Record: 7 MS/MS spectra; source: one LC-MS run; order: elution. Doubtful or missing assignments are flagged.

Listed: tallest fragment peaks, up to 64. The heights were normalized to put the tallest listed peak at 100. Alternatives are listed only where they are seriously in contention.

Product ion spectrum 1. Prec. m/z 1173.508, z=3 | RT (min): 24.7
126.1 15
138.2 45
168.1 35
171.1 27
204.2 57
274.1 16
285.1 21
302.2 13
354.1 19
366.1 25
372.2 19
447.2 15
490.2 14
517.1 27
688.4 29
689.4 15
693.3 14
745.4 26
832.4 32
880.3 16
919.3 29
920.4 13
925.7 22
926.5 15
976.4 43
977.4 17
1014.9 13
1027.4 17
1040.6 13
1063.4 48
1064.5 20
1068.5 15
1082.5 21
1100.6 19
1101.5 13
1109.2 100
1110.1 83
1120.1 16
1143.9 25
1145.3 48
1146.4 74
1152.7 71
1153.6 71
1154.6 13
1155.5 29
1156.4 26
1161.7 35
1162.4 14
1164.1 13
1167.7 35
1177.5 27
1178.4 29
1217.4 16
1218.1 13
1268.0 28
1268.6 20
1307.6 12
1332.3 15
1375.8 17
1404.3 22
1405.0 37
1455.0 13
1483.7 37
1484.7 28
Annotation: [(285.1, "b4-H2O"), (372.2, "b5-H2O"), (447.2, "y4"), (688.4, "y7"), (689.4, "y7+i"), (693.3, "b8-H2O"), (745.4, "y8"), (832.4, "y9"), (919.3, "y10"), (920.4, "y10+i"), (925.7, "y20²⁺"), (976.4, "y11"), (977.4, "y11+i"), (1063.4, "y12"), (1064.5, "y12+i"), (1109.2, "y23²⁺"), (1152.7, "y24²⁺"), (1177.5, "y13"), (1217.4, "y25²⁺"), (1268.0, "y26²⁺"), (1332.3, "y27²⁺"), (1375.8, "y28²⁺"), (1404.3, "y29²⁺")]
Rank 1: GGSTSYGTGSETESPRNPSSAGSWNSGSSGPGSTGNR selected as M+1 (0.40); or GGSTSYGTGSETESPRNPSSAGSWN(deam)SGSSGPGSTGNR (0.25); or GGSTSYGTGSETESPRN(deam)PSSAGSWNSGSSGPGSTGNR (0.15); or something unlisted (0.20)
Protein: Fibrinogen alpha chain (FGA, P02671)

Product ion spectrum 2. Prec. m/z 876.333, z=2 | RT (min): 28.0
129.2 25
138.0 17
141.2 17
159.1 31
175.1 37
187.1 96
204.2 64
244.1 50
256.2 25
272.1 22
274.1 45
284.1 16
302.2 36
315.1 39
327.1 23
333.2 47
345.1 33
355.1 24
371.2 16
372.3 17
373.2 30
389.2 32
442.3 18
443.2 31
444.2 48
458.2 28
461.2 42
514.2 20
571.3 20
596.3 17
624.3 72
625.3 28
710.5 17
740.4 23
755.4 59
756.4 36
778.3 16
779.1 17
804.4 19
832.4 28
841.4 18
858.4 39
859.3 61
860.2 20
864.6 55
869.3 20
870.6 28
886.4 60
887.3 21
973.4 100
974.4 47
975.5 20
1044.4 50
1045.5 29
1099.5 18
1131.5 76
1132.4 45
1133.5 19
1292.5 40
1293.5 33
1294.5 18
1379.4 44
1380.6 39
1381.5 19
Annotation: -
Rank 1: not identified

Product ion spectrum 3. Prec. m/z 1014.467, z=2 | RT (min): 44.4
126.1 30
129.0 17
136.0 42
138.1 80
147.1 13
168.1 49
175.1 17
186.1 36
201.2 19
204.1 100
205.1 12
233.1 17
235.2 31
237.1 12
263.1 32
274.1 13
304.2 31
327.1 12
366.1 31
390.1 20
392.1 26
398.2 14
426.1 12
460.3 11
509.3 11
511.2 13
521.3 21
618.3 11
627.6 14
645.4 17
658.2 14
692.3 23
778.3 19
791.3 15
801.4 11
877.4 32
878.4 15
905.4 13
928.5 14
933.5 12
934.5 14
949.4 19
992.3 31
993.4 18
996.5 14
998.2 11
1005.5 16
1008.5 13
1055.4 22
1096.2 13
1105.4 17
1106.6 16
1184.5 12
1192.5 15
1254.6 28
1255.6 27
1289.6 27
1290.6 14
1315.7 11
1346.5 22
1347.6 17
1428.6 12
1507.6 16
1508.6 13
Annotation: [(129.0, "y1-H2O"), (136.0, "immonium Y"), (147.1, "y1"), (235.2, "a2"), (263.1, "b2"), (398.2, "a3"), (426.1, "b3"), (509.3, "b4-H2O"), (658.2, "b5"), (692.3, "y5"), (791.3, "y6"), (801.4, "y13²⁺"), (928.5, "y7"), (1254.6, "y10"), (1255.6, "y10+i")]
Rank 1: VYYTMDPTQHVNNWMK selected as M+1 (0.99)
Chemical formula: C91H131N23O26S2; Calculated mass: 2025.9077 Da; Bonds covered: 8 of 15; Protein: Receptor-type tyrosine-protein phosphatase delta (PTPRD, P23468)

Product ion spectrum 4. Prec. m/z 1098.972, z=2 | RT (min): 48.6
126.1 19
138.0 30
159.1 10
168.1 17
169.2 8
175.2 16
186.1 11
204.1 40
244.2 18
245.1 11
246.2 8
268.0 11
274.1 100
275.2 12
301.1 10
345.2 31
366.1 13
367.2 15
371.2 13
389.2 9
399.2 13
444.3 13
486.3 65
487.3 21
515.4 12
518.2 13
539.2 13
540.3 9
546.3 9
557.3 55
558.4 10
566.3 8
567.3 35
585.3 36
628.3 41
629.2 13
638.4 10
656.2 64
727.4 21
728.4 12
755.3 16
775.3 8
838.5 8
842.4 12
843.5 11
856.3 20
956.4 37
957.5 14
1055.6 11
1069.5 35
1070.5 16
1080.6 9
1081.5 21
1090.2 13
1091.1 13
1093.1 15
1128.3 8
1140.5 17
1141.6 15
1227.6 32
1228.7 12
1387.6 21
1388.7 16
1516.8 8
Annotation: [(175.2, "y1"), (274.1, "y2"), (371.2, "y3-H2O or b4-H2O"), (389.2, "y3 or b4"), (486.3, "y4"), (487.3, "y4+i"), (518.2, "b5"), (539.2, "y5-H2O"), (557.3, "y5"), (558.4, "y5+i"), (628.3, "y6"), (629.2, "y6+i"), (727.4, "y7"), (728.4, "y7+i"), (842.4, "y8"), (956.4, "y9"), (957.5, "y9+i"), (1069.5, "y10"), (1070.5, "y10+i"), (1090.2, "parent-H2O²⁺"), (1128.3, "b10"), (1140.5, "y11"), (1141.6, "y11+i"), (1227.6, "y12"), (1228.7, "y12+i"), (1387.6, "y13"), (1388.7, "y13+i"), (1516.8, "y14")]
Rank 1: DQ(deam)SGEYEC(cam)SALNDVAAPDVR (0.90)
Chemical formula: C89H137N25O38S; Calculated mass: 2195.9277 Da; Bonds covered: 14 of 19; Protein: Opioid-binding protein/cell adhesion molecule (OPCML, Q14982)

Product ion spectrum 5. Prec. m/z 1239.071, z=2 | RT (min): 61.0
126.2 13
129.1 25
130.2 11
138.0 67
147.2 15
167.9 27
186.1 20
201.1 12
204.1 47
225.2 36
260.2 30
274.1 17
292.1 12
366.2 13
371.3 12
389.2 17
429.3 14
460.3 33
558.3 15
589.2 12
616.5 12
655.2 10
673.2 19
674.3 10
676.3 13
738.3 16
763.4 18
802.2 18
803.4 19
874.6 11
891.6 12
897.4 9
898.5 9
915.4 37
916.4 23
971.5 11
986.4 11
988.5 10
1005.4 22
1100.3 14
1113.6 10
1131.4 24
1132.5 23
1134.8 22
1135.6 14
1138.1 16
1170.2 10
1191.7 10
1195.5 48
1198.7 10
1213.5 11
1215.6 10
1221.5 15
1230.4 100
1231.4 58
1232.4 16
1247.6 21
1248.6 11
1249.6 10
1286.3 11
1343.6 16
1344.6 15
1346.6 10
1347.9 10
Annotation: [(129.1, "y1-H2O"), (147.2, "y1"), (225.2, "b2"), (260.2, "y2"), (371.3, "y3-H2O"), (389.2, "y3"), (429.3, "b4"), (460.3, "y4"), (558.3, "b5"), (589.2, "y5"), (655.2, "b6-H2O"), (673.2, "b6"), (674.3, "b6+i"), (676.3, "y6"), (738.3, "y13²⁺"), (763.4, "y7"), (802.2, "b7"), (897.4, "b8-H2O"), (915.4, "b8"), (916.4, "b8+i"), (1005.4, "y9"), (1131.4, "b10"), (1247.6, "y11"), (1248.6, "y11+i"), (1343.6, "b12"), (1344.6, "b12+i"), (1346.6, "y12")]
Rank 1: HSGFEDELSEVLENQSSQ(deam)AELK (0.98)
Chemical formula: C104H161N27O43; Calculated mass: 2476.1242 Da; Bonds covered: 18 of 21; Protein: Chromogranin-A (CHGA, P10645)

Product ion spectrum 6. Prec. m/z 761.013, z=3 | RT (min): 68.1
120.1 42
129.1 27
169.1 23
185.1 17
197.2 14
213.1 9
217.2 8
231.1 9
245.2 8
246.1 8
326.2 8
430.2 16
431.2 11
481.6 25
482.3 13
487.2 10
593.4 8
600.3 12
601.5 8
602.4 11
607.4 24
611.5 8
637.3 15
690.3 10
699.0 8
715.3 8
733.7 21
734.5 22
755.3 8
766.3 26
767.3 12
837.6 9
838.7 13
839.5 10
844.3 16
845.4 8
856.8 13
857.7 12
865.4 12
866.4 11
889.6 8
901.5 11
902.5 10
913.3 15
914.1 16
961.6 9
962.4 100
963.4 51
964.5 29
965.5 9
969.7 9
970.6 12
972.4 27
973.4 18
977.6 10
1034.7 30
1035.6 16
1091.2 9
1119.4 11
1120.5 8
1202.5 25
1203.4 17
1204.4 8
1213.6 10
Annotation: [(120.1, "immonium F"), (185.1, "b2-H2O"), (246.1, "y2"), (487.2, "b4"), (600.3, "b5"), (637.3, "y5"), (715.3, "b6"), (755.3, "parent-H2O³⁺"), (766.3, "y6"), (767.3, "y6+i"), (844.3, "b7"), (845.4, "b7+i"), (865.4, "y7"), (889.6, "y15-NH3²⁺"), (962.4, "y8"), (963.4, "y8+i"), (972.4, "b8"), (973.4, "b8+i"), (1119.4, "b9"), (1120.5, "b9+i"), (1202.5, "b10-H2O"), (1203.4, "b10-H2O+i")]
Rank 1: DSFHLDEQFTVPVEMMQ(deam)AR (0.95)
Chemical formula: C99H149N25O33S2; Calculated mass: 2280.0191 Da; Bonds covered: 11 of 18; Protein: Alpha-2-antiplasmin (SERPINF2, P08697)

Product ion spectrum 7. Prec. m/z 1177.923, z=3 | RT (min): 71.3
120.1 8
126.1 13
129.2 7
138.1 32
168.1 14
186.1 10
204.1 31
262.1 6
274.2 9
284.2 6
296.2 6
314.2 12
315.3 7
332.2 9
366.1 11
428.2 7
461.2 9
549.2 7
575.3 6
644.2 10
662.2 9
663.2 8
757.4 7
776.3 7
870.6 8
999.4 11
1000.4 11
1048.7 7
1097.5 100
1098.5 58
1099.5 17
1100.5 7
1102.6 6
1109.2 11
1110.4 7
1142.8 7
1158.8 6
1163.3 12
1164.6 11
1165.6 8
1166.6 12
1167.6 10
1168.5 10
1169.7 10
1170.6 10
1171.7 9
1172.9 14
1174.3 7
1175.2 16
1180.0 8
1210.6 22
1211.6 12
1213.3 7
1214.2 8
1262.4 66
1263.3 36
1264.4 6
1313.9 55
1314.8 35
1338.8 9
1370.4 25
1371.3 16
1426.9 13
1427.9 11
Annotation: [(120.1, "immonium F"), (296.2, "y5²⁺"), (314.2, "b3-H2O"), (332.2, "b3"), (461.2, "b4-H2O"), (549.2, "y10²⁺"), (575.3, "b5-H2O"), (662.2, "b6-H2O"), (776.3, "b7-NH3"), (999.4, "y18²⁺"), (1048.7, "y19²⁺"), (1097.5, "y10"), (1098.5, "y10+i"), (1210.6, "y11"), (1211.6, "y11+i"), (1262.4, "y24²⁺"), (1313.9, "y25²⁺"), (1338.8, "y12"), (1370.4, "y26²⁺"), (1426.9, "y27²⁺")]
Rank 1: ETTFNSLLCPSGGEVSEELSLKLPPNVVEESAR (0.90)
Chemical formula: C152H247N39O55S; Calculated mass: 3530.7450 Da; Bonds covered: 11 of 32; Protein: Alpha-2-macroglobulin (A2M, P01023)

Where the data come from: Sampled organism(s): Homo sapiens. Conditions of this sample: material: cerebrospinal fluid; clinical group: non-pregnant. Proteolysis: trypsin. Fragmentation: HCD; instrument: Orbitrap Fusion Lumos. Fragment m/z values are accurate only to about 0.5.